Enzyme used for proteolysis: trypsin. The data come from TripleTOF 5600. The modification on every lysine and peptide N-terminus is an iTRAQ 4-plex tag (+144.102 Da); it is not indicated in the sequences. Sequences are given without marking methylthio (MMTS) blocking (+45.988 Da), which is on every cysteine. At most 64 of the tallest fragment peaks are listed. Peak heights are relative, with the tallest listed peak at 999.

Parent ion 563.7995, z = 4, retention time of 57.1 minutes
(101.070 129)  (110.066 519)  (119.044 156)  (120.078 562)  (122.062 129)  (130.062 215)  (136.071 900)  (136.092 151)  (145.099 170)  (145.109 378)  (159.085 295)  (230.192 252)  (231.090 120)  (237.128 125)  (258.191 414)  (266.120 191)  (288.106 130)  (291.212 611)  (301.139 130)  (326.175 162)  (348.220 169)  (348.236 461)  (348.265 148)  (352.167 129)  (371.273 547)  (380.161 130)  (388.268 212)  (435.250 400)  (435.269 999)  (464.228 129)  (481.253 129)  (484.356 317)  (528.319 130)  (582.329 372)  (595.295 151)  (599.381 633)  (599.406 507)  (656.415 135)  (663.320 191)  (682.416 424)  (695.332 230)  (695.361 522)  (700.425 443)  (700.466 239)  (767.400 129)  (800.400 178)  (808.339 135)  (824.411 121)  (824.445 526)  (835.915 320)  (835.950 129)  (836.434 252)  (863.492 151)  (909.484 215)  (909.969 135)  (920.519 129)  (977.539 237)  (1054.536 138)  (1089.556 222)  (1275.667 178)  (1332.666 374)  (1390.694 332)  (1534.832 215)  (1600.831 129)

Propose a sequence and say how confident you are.
IIIDTYGGWGAHGGGAFSGK (0.99)

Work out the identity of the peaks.
imm(F) at 120.078, tag ion at 145.109, b1 at 258.191, int(GAH) at 266.120, y1 at 291.212, y2 at 348.236, b2 at 371.273, y3 at 435.269, y9 2+ at 481.253, b3 at 484.356, y4 at 582.329, b4 at 599.381, b5-H2O at 682.416, y14 2+ at 695.332, b5 at 700.425, y7 at 767.400, b15 2+ at 800.400, y8 at 824.445, b16 2+ at 835.915, b6 at 863.492, b7 at 920.519, b8 at 977.539, y11 at 1089.556, y13 at 1332.666

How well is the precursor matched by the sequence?
theoretical_mz=563.7980; error=+2.6 ppm.

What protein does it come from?
S-adenosylmethionine synthase 3 (METK3, Q9SJL8), residues 254 to 273; it is shared, with other genes numbering 6.